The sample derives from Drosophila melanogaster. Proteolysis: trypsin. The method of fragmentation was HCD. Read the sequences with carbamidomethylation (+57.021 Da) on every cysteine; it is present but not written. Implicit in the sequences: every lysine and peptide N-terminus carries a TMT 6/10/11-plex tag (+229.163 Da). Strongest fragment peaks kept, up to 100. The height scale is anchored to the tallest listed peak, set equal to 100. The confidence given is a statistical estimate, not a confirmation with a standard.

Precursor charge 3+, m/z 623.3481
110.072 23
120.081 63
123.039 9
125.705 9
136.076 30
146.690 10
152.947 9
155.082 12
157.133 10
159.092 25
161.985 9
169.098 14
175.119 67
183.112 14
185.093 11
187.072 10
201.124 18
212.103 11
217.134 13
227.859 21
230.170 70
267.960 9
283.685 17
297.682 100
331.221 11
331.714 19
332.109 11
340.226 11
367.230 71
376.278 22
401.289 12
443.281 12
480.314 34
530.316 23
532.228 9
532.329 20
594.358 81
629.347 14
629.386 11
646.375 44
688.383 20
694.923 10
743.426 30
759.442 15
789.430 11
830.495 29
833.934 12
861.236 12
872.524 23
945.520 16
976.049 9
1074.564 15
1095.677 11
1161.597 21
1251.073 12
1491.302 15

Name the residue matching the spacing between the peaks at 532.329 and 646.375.
The two peaks differ by 114.046; this matches asparagine (N), residue mass 114.043.

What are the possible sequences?
* HINISEDALNMLIR, probability 99%

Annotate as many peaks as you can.
| m/z | ion |
|---|---|
| 110.072 | imm. H |
| 175.119 | y1 |
| 183.112 | int. IS-H2O |
| 187.072 | int. DA |
| 201.124 | int. IS |
| 230.170 | tag ion |
| 297.682 | b3^2+ |
| 332.109 | int. SED |
| 367.230 | b1 |
| 401.289 | y3 |
| 480.314 | b2 |
| 532.329 | y4 |
| 594.358 | b3 |
| 629.347 | y5-NH3 |
| 646.375 | y5 |
| 830.495 | y7 |
| 945.520 | y8 |
| 1074.564 | y9 |
| 1161.597 | y10 |

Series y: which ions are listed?
y1, y3, y4, y5, y7, y8, y9 and y10.

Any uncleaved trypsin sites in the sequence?
It has none.

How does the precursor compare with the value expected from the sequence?
Error +1.9 ppm vs. calculated m/z 623.3469.